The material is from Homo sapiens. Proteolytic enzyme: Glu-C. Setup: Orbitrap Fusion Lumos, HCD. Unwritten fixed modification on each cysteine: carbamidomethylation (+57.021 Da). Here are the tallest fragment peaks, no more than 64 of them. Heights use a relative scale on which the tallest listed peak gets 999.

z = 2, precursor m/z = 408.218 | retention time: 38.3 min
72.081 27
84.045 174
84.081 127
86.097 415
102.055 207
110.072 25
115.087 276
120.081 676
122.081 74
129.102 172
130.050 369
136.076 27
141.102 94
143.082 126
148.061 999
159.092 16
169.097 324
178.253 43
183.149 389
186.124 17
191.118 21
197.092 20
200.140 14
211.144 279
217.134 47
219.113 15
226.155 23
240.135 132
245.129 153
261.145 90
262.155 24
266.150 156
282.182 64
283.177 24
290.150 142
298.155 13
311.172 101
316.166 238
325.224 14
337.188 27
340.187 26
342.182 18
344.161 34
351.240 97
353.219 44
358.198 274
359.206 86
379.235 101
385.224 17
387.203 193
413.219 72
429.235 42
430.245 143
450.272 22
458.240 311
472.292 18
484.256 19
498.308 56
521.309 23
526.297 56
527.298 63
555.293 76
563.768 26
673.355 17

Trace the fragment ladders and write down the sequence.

Precursor at m/z 408.218 and 2+, hence neutral mass 814.421 Da.

y series from the C-terminal end, starting value H2O + H+ (19.018):
y1 148.061: +129.043 = E
y2 261.145: +113.084 = L/I
y3 358.198: +97.053 = P
y4 429.235: +71.037 = A
y6 673.355: +244.120 = a gap (could be F + P, or L/I + M, in either order)
What remains between the final y ion and the whole peptide (MH+)? 142.07 = a mass that would fit A + A

Starting from a proton (1.007), the b series reads from the N-terminus:
b2 143.082: +142.075 = a mass that would fit A + A
b3 290.150: +147.068 = F
b4 387.203: +97.053 = P
b5 458.240: +71.037 = A
b6 555.293: +97.053 = P
Subtract the last b ion from the whole peptide (MH+, less water): 242.13 = a gap (could be E + L/I, or K + N, in either order)

Putting the steps together: <142.075>FPAPLE. This is not a full sequence. L is written for L/I.

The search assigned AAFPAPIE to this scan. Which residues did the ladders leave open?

142.075 Da is AA, whose residues add up to 142.074.
Its calculated mass is 814.423 Da, and the precursor gives 814.421.

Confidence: near certain, 99%
Labelled peaks: 84.045 E-H2O immonium, 86.097 L/I immonium, 102.055 E immonium, 115.087 a2, 120.081 F immonium, 130.050 y1-H2O, 141.102 int(PA-CO), 143.082 b2, 148.061 y1, 169.097 int(PA), 183.149 int(PI-CO), 191.118 int(AF-CO), 211.144 int(PI), 217.134 int(FP-CO), 219.113 int(AF), 245.129 int(FP), 261.145 y2, 262.155 a3, 266.150 int(PAP), 282.182 int(API), 290.150 b3, 316.166 int(AFP), 340.187 y3-H2O, 358.198 y3, 359.206 a4, 379.235 int(PAPI), 387.203 b4, 413.219 int(FPAP), 429.235 y4, 430.245 a5, 458.240 b5, 527.298 a6, 555.293 b6, 673.355 y6